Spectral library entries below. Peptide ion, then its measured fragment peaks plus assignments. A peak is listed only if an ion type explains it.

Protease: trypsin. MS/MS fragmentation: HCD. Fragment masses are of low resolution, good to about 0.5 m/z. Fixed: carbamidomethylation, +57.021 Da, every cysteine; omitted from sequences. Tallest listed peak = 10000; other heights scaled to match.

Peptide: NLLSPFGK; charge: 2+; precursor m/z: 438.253
BEGIN PEAKS
120.07[2520] = immonium F
129.08[2169] = y1-H2O
147.18[1772] = y1
200.13[10000] = a2
204.05[5566] = y2
210.02[1825] = b2-H2O
228.07[790] = b2
324.13[506] = b3-NH3
341.10[796] = b3
351.12[2749] = y3
448.21[7861] = y4
449.18[1172] = y4 M+1
517.25[936] = y5-H2O
535.21[4456] = y5
648.35[1393] = y6
649.40[507] = y6 M+1
END PEAKS
Confidence: almost certain

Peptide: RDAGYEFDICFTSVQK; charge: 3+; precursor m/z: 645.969
BEGIN PEAKS
272.11[3804] = b2
400.13[1862] = b4
461.03[3550] = y4
478.16[1997] = b8 2+
562.18[1428] = y5
563.18[3223] = b5
664.19[2827] = a6
692.27[7183] = b6
709.22[3303] = y6
710.26[1602] = y6 M+1
831.35[1527] = b14 2+
839.29[2402] = b7
869.34[3245] = y7
870.43[1696] = y7 M+1
954.35[10000] = b8
955.33[4622] = b8 M+1
1067.36[2080] = b9
END PEAKS
Confidence: almost certain